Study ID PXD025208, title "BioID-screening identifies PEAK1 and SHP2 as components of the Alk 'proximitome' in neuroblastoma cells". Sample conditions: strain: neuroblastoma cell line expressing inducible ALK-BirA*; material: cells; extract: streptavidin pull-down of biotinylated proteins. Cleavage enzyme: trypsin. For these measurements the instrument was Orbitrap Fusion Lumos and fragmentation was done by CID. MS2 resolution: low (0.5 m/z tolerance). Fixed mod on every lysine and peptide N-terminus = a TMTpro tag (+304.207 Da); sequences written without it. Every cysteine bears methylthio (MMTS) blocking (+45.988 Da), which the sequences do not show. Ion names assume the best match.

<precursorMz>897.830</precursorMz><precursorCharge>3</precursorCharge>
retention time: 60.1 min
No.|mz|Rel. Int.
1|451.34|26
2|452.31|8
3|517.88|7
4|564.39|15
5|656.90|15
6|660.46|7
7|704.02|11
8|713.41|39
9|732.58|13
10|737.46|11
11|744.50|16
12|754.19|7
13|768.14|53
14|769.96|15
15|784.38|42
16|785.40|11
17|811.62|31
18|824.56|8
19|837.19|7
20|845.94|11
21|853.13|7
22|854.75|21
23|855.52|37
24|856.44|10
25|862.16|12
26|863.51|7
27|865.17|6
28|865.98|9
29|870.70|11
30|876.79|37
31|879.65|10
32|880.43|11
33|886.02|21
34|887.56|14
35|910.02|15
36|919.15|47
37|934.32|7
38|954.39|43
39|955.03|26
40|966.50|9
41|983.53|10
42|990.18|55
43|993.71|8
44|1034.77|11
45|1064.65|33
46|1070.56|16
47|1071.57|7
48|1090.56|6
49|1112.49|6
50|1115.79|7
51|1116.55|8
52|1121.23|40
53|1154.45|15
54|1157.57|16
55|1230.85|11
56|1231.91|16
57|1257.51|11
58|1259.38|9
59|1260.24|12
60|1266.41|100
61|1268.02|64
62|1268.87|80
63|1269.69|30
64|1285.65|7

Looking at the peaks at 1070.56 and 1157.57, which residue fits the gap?
The interval measures 87.01 and matches serine (S), residue mass 87.03.

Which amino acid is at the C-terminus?
K = lysine.

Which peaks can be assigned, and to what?
451.34 [y1] | 564.39 [y2] | 713.41 [y3] | 784.38 [y4] | 855.52 [y5] | 983.53 [y6] | 1070.56 [y7] | 1157.57 [y8] | 1285.65 [y10] | 886.02 [y17^2+] | 737.46 [b1] | 824.56 [b2] | 1034.77 [b4] | 517.88 [b4^2+] | 660.46 [b9^2+] | 704.02 [b10^2+] | 732.58 [b11^2+] | 768.14 [b12^2+] | 811.62 [b13^2+] | 919.15 [b15^2+] | 954.39 [b16^2+] | 990.18 [b17^2+] | 1064.65 [b18^2+] | 1121.23 [b19^2+] | 966.50 [y6-17] | 845.94 [b14-18^2+] | 910.02 [b15-18^2+] | 452.31 [y1 isotope] | 785.40 [y4 isotope] | 856.44 [y5 isotope] | 1071.57 [y7 isotope]

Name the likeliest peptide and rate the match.
KSPLGGGGGSGASSQAACLK
Assignment confidence: 0.99

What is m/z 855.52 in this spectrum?
The peak at m/z 855.52 is y5: the last 5 residues (AACLK), charge 1+.

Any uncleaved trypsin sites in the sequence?
n = 1; after K1.